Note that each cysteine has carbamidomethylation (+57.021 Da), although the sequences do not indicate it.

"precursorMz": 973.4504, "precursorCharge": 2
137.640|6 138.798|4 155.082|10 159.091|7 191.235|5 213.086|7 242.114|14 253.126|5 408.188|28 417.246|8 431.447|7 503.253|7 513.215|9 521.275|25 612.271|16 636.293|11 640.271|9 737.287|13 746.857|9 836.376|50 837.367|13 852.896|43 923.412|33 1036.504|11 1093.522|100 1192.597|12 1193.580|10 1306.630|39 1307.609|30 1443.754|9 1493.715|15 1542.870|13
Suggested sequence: GPSPDWNVGLSAEDLCTK [very high, 99%]
Molecular formula: C83H128N22O30S; Calculated mass: 1944.8887 Da; Precursor error: -1.3 ppm; Explained intensity: 73%; Cleavages seen: 12 of 17; Species: Homo sapiens; Observed mass: 1944.886 Da; Stretches of unproven order: G1-P2, P4-D5, A12-E13, C16-K18
Fragment ions:
137.640|6[n/a] 138.798|4[n/a] 155.082|10[b2] 159.091|7[immonium W] 191.235|5[n/a] 213.086|7[internal PD] 242.114|14[b3] 253.126|5[n/a] 408.188|28[y3] 417.246|8[n/a] 431.447|7[n/a] 503.253|7[n/a] 513.215|9[n/a] 521.275|25[y4] 612.271|16[n/a] 636.293|11[y5] 640.271|9[b6] 737.287|13[b7-NH3] 746.857|9[y13^2+] 836.376|50[y7] 837.367|13[n/a] 852.896|43[y15^2+] 923.412|33[y8] 1036.504|11[y9] 1093.522|100[y10] 1192.597|12[y11] 1193.580|10[n/a] 1306.630|39[y12] 1307.609|30[n/a] 1443.754|9[n/a] 1493.715|15[n/a] 1542.870|13[n/a]

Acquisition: Sample source (organism): Homo sapiens. Recorded for this sample: strain: OVCAR3; material: exosomes from cell culture; health: epithelial ovarian cancer; method: Q Exactive LC-MS/MS. Precursors were fragmented using HCD.